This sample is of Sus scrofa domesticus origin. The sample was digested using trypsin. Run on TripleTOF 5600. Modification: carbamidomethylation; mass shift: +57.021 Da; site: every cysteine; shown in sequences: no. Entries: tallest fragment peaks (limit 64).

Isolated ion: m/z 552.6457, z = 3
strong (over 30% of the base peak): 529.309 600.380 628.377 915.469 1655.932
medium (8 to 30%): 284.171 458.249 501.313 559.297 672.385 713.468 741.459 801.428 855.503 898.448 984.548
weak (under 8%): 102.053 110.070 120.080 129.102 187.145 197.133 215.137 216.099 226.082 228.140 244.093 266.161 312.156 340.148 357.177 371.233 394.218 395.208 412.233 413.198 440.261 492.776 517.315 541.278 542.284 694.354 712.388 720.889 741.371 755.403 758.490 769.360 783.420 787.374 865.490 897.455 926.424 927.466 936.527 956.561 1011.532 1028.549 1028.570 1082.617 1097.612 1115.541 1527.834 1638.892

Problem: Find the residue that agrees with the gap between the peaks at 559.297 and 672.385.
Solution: The gap equals 113.088 and corresponds to leucine or isoleucine (L/I), which has a residue mass of 113.084.

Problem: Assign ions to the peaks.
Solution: [(102.053, "imm E"), (110.070, "imm H"), (120.080, "imm F"), (129.102, "y1-H2O"), (187.145, "internal LT-CO"), (215.137, "internal LT"), (216.099, "internal NE-CO"), (226.082, "internal NE-H2O"), (244.093, "internal NE"), (266.161, "y2-H2O"), (284.171, "y2"), (357.177, "internal INE"), (371.233, "b3"), (394.218, "y3-H2O"), (395.208, "y3-NH3"), (412.233, "y3"), (440.261, "b4-H2O"), (492.776, "b9++"), (501.313, "a5"), (529.309, "b5"), (559.297, "y4"), (600.380, "a6"), (628.377, "b6"), (672.385, "y5"), (713.468, "a7"), (741.459, "b7"), (755.403, "b13++"), (783.420, "y6-H2O"), (801.428, "y6"), (855.503, "b8"), (897.455, "y7-H2O"), (898.448, "y7-NH3"), (915.469, "y7"), (984.548, "b9"), (1011.532, "y8-NH3"), (1028.549, "y8")]

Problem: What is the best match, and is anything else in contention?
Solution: RLTSAVINEIFQHK
ID confidence: 99%
Other candidates: none

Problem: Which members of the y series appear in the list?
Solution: y2, y3, y4, y5, y6, y7 and y8.